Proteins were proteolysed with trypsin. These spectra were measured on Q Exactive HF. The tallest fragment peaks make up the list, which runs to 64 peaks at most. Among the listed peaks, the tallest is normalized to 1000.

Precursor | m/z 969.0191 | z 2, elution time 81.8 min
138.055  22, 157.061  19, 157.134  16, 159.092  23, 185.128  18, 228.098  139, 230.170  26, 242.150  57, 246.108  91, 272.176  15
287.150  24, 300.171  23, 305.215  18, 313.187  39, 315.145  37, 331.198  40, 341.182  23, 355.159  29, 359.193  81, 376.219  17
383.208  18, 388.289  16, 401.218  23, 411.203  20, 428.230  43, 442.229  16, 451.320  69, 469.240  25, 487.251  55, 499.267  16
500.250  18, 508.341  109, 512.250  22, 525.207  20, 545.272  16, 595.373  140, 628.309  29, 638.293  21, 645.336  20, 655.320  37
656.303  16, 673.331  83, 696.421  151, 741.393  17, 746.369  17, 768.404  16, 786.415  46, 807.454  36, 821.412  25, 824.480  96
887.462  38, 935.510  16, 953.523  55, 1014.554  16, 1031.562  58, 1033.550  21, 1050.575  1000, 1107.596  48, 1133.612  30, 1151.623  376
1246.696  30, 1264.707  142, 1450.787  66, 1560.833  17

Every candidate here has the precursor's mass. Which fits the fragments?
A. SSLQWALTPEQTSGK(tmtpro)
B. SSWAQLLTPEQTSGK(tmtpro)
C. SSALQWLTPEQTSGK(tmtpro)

Choose C, SSALQWLTPEQTSGK(tmtpro). Matched fragment ions of the b and y series: 12 for A, 12 for B and 16 for C.

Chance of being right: 99%
Peak annotations: y7 1050.575, y8 1151.623, y4 696.421, y9 1264.707, y3 595.373, b3-H2O 228.098, y2 508.341, y5 824.480, b3 246.108, b6 673.331, b4 359.193, y1 451.320, y10 1450.787, internal LQ 242.150, b5 487.251, y6 953.523, b7 786.415, internal LQW 428.230, a4 331.198, internal ALQ 313.187, b8 887.462, internal QW 315.145, b6-H2O 655.320, y5-NH3 807.454, y9-H2O 1246.696, y8-H2O 1133.612, internal PEQ 355.159, b5-H2O 469.240, internal QW-CO 287.150, internal WL 300.171, b4-H2O 341.182, internal WLT 401.218, Imm-W 159.092, y7-NH3 1033.550, a6 645.336, b2-H2O 157.061, cleaved tag 305.215, internal WLT-H2O 383.208, internal AL 185.128, y11-H2O 1560.833, b6-NH3 656.303, internal ALQW 499.267, internal AL-CO 157.134, b7-H2O 768.404, y6-H2O 935.510, internal WL-CO 272.176